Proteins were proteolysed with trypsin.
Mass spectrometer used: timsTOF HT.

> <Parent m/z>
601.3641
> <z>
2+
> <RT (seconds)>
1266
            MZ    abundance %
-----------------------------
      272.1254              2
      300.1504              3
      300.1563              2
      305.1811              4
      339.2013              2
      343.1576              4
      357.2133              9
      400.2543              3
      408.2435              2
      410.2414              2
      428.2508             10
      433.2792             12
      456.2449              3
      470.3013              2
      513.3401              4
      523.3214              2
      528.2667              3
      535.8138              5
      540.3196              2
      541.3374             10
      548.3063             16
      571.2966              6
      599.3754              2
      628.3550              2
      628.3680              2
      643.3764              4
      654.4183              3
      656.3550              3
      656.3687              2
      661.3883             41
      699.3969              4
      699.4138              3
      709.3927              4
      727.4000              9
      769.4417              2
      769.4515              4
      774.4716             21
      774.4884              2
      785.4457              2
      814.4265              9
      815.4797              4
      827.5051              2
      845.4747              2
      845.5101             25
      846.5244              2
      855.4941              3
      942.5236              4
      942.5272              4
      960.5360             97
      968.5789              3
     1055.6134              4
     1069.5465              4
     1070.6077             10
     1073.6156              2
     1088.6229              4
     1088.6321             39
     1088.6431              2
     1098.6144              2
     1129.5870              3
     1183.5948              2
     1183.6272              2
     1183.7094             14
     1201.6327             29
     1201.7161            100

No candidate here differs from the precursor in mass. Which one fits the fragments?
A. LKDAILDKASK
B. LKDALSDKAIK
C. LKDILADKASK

A (LKDAILDKASK). b and y ions matched: 15 for A, 11 for B and 12 for C.

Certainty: 0.99
Marked peaks:
- 300.16: int(DAI)
- 305.18: y3
- 339.20: b3-H2O
- 357.21: b3
- 400.25: a4
- 410.24: b4-H2O
- 428.25: b4
- 433.28: y4
- 470.30: int(ILDK)
- 513.34: a5
- 523.32: b5-H2O
- 535.81: y10-H2O++
- 541.34: b5
- 548.31: y5
- 643.38: y6-H2O
- 654.42: b6
- 661.39: y6
- 769.44: b7
- 774.47: y7
- 827.51: y8-H2O
- 845.51: y8
- 942.53: y9-H2O
- 960.54: y9
- 968.58: b9
- 1055.61: b10
- 1088.63: y10
- 1201.72: p